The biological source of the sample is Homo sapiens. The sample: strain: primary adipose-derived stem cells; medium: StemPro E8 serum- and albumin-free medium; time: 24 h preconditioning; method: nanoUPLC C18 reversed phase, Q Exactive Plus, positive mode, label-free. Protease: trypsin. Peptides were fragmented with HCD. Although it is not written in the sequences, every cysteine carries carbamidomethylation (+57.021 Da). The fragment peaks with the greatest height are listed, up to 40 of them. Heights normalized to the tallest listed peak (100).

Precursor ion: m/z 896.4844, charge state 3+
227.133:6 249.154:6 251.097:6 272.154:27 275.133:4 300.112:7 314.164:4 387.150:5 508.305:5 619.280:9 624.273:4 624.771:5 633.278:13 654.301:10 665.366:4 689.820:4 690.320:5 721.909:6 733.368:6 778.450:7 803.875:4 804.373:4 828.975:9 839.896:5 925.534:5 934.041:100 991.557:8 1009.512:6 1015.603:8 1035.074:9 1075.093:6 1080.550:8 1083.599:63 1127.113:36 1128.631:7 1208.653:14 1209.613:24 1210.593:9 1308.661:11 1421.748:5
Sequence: SALYSPSDPLTLLQADTVRGAVLGSR
Estimated confidence: high
Modifications: none
Chemical formula: C117H195N33O39
Theoretical neutral mass: 2686.4290 Da
Mass error: +0.9 ppm
Share of listed intensity explained: 59%
Observed mass: 2686.431 Da
Ion assignments: int(SPSD) at 387.150 | y10^2 at 508.305 | y13^2 at 665.366 | y14^2 at 721.909 | y15^2 at 778.450 | y16^2 at 828.975 | y18-17^2 at 925.534 | y18^2 at 934.041 | y19^2 at 991.557 | y10 at 1015.603 | y20^2 at 1035.074 | y21-17^2 at 1075.093 | y21^2 at 1083.599 | y22^2 at 1127.113 | y23^2 at 1208.653